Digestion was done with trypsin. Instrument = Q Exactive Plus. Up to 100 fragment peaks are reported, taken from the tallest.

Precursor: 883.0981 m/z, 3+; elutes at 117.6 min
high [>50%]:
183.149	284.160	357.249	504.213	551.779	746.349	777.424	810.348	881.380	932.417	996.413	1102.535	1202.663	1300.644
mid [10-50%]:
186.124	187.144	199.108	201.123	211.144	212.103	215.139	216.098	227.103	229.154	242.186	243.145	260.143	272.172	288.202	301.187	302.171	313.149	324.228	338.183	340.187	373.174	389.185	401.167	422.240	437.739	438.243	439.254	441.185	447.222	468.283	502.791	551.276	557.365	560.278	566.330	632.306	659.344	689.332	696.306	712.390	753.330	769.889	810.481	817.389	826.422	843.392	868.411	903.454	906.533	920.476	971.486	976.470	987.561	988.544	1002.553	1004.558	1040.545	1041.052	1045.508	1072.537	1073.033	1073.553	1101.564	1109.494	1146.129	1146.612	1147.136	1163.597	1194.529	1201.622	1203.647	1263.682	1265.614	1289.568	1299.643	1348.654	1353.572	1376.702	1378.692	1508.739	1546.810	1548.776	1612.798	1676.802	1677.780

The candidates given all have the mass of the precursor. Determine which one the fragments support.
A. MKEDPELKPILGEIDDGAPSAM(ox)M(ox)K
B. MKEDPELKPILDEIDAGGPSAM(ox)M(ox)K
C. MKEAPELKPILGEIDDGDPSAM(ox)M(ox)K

Pick B, MKEDPELKPILDEIDAGGPSAM(ox)M(ox)K.

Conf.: confident
Matched peaks: {"internal-GGP": 212.103, "b2": 260.143, "internal-GPSA": 313.149, "internal-PIL": 324.228, "internal-PEL": 340.187, "internal-KED": 373.174, "b3": 389.185, "internal-PILD": 439.254, "y3": 441.185, "internal-PELK": 468.283, "b4": 504.213, "y6-CH4SO": 632.306, "y7-CH4SO": 689.332, "y6": 696.306, "y8-CH4SO": 746.349, "y7": 753.330, "b13^2+": 769.889, "y8": 810.348, "y9-CH4SO": 817.389, "b14^2+": 826.422, "b7": 843.392, "y9": 881.380, "y10-CH4SO": 932.417, "b8": 971.486, "y10": 996.413, "y20^2+": 1072.537, "y20^2+ isotope": 1073.033, "y11": 1109.494, "b10-H2O": 1163.597, "y13-CH4SO": 1289.568, "y13": 1353.572, "y16-CH4SO": 1612.798, "y16": 1676.802}